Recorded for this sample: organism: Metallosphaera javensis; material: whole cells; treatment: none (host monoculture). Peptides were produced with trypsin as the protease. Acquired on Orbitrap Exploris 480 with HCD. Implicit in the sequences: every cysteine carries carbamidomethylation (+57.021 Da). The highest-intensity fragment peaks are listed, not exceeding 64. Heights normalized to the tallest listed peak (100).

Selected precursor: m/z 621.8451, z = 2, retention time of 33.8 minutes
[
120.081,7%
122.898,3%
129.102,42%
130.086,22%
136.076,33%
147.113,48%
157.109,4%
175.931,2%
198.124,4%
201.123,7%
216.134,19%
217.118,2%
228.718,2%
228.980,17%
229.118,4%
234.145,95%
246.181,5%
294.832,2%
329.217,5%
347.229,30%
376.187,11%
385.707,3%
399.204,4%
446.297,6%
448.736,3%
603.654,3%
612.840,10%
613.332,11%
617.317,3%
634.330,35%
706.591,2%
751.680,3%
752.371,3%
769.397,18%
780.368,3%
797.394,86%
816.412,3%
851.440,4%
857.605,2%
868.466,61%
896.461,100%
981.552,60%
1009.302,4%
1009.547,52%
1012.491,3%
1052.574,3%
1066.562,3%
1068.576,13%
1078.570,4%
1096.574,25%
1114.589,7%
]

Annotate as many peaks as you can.
y1+ 147.113
y2+ 234.145
y3+ 347.229
y4+ 446.297
b6+ 634.330
b7+ 797.394
b7++ 399.204
b8+ 896.461
b8++ 448.736
b9+ 1009.547
b10+ 1096.574
y1-H2O+ 129.102
y1-NH3+ 130.086
y2-H2O+ 216.134
y2-NH3+ 217.118
y3-H2O+ 329.217
y10-H2O+ 1068.576
b7-NH3+ 780.368
b10-H2O+ 1078.570
a7+ 769.397
a8+ 868.466
a9+ 981.552
prec-H2O++ 612.840
prec-NH3++ 613.332
int LS 201.123
immonium Y 136.076

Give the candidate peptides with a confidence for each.
RLSYGGYVLSK - 0.99

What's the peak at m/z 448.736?
The ion at m/z 448.736 is b8++, corresponding to the first 8 residues (RLSYGGYV), charge 2+.